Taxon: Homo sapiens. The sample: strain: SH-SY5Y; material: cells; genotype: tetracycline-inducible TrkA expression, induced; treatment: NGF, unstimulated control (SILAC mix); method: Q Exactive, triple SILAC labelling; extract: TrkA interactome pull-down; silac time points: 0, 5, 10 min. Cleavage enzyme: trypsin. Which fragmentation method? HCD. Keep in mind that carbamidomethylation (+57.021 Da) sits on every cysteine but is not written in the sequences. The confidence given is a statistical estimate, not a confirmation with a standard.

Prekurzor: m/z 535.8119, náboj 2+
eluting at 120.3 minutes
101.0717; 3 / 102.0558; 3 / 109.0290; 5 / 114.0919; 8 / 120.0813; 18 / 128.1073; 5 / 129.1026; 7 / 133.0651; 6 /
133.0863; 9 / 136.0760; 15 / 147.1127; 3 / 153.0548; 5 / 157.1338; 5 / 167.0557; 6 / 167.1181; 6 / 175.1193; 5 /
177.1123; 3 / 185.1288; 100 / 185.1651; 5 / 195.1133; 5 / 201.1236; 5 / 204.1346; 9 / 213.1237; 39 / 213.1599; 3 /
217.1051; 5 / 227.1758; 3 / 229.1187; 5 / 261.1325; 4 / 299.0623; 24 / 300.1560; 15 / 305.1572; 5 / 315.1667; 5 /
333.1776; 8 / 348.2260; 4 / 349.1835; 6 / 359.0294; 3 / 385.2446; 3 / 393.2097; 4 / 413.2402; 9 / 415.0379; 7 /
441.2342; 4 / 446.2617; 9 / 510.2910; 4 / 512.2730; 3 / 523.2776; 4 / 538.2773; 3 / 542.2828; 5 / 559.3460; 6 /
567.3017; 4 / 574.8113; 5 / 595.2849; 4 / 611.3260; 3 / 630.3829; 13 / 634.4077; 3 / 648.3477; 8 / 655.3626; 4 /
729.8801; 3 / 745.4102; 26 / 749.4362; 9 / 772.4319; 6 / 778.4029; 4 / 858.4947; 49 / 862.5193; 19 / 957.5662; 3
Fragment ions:
  147.1127 y1 +K
  204.1346 y2 +G
  333.1776 y3 +E
  446.2617 y4 +L
  559.3460 y5 +L
  630.3829 y6 +A
  745.4102 y7 +D
  858.4947 y8 +L
  957.5662 y9 +V
  213.1237 b2 +[+42.0106]-AV
  441.2342 b4 +LD
  512.2730 b5 +A
  129.1026 y1-H2O
  315.1667 y3-H2O
  195.1133 b2-H2O
  185.1288 a2
  413.2402 a4
  185.1651 internal VL-CO
  201.1236 internal LD-CO
  213.1599 internal VL
  227.1758 internal LL
  229.1187 internal LD
  300.1560 internal LDA
  102.0558 imm. E
What it could be:
- [+42.0106]-AVLDALLEGK, probability 99%
Theoretical neutral mass: 1069.6019 Da; Explained intensity: 57%; Bonds covered: 9 of 9; Order not shown by the fragments: none